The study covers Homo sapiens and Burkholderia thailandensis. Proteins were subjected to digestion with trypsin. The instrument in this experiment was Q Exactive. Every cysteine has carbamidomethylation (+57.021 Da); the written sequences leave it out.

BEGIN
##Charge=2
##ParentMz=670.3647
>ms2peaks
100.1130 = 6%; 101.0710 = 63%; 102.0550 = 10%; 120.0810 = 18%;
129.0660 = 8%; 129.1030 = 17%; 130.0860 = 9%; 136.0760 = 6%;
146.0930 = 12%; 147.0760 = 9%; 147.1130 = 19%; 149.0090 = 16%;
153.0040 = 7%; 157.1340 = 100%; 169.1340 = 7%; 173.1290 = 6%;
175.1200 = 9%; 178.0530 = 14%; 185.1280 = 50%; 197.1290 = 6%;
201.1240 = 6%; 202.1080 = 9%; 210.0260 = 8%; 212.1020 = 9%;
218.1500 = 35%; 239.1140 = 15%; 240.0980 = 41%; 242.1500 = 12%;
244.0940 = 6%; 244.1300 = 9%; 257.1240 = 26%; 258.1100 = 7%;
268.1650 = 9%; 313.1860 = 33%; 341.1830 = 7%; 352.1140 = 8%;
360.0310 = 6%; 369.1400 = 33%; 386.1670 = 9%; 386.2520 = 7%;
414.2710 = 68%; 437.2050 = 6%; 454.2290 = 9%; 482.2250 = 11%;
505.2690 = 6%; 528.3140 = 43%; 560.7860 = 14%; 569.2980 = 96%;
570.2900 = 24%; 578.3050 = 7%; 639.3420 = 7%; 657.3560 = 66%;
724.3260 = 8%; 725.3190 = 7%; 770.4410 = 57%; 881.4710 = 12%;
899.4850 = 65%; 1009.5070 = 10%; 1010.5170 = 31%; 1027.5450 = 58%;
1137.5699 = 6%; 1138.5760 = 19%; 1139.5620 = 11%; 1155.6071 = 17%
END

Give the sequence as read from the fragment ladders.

Precursor: m/z 670.3647; charge: 2+; neutral mass: 1338.715 Da.

The y ladder begins at 19.018 (water plus a proton) and is read from the C-terminus:
y1 147.1130: +128.0952 = K
y2 218.1500: +71.0370 = A
y4 414.2710: +196.1210 = a gap that may be P + V (this step gives no order)
y5 528.3140: +114.0430 = N
y6 657.3560: +129.0420 = E
y7 770.4410: +113.0850 = L/I
y8 899.4850: +129.0440 = E
y9 1027.5450: +128.0600 = Q
y10 1155.6071: +128.0621 = Q
Last y -> MH+ (whole peptide): 184.12 = a gap that may be A + L/I (this step gives no order)

The b ions, taken from the N-terminus, build up from a proton (1.007):
b2 185.1280: +184.1207 = a gap that may be A + L/I (this step gives no order)
b3 313.1860: +128.0580 = Q
b5 570.2900: +257.1040 = a gap that may be A + W, or E + Q (this step gives no order)

Partial sequence: <gap 184.1207>QQELEN<gap 196.1210>AK. L stands for leucine or isoleucine, which have the same mass.

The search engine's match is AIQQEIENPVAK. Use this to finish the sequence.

184.1207 = AI (calculated 184.121)
196.1210 = PV (calculated 196.121)
The whole peptide comes to 1338.714 Da, against 1338.715 measured.

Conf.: 99%
Fragment assignments:
- 101.0710: imm(Q)
- 102.0550: imm(E)
- 129.1030: y1-18
- 130.0860: y1-17
- 147.1130: y1
- 157.1340: a2
- 169.1340: int. PV-28
- 185.1280: b2
- 197.1290: int. PV
- 201.1240: y2-17
- 212.1020: int. NP
- 218.1500: y2
- 240.0980: int. QE-18
- 242.1500: int. IQ
- 244.0940: int. EN
- 257.1240: int. QQ
- 258.1100: int. QE
- 268.1650: int. PVA
- 313.1860: b3
- 386.1670: int. QQE
- 414.2710: y4
- 454.2290: int. IENP
- 505.2690: y9-18^2+
- 528.3140: y5
- 569.2980: y10-18^2+
- 570.2900: b5
- 578.3050: y10^2+
- 639.3420: y6-18
- 657.3560: y6
- 770.4410: y7
- 881.4710: y8-18
- 899.4850: y8
- 1010.5170: y9-17
- 1027.5450: y9
- 1138.5760: y10-17
- 1155.6071: y10